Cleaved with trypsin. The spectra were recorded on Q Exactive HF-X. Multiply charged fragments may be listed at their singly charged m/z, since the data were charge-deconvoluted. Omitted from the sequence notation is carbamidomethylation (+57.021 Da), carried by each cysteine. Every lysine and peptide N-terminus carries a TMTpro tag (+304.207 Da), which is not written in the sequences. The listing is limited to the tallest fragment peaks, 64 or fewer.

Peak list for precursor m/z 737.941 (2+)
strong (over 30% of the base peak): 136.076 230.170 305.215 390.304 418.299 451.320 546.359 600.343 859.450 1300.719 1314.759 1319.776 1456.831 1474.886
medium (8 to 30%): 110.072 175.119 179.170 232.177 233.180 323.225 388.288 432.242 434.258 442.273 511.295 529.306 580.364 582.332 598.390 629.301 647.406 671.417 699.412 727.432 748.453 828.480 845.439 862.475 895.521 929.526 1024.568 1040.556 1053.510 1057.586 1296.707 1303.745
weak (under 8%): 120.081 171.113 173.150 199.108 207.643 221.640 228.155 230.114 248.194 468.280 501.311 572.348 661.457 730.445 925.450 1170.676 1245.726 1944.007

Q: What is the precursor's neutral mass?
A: (m/z − 1.00728) × 2 = 1473.867 Da.

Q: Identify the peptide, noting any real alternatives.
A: IQTTFEK (almost certain)

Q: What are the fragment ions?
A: imm. F at 120.081; tag ion at 305.215; a1 at 390.304; b1 at 418.299; y1 at 451.320; b2 at 546.359; y2 at 580.364; b3 at 647.406; y3 at 727.432; b4-H2O at 730.445; b4 at 748.453; y4 at 828.480; b5 at 895.521; y5 at 929.526; b6 at 1024.568; y6-NH3 at 1040.556; y6 at 1057.586; precursor at 1474.886

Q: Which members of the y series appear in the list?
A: y1, y2, y3, y4, y5 and y6.

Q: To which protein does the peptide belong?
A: Torsin-1A-interacting protein 1 (TOR1AIP1, A0A9F5IMI0), residues 371 to 377.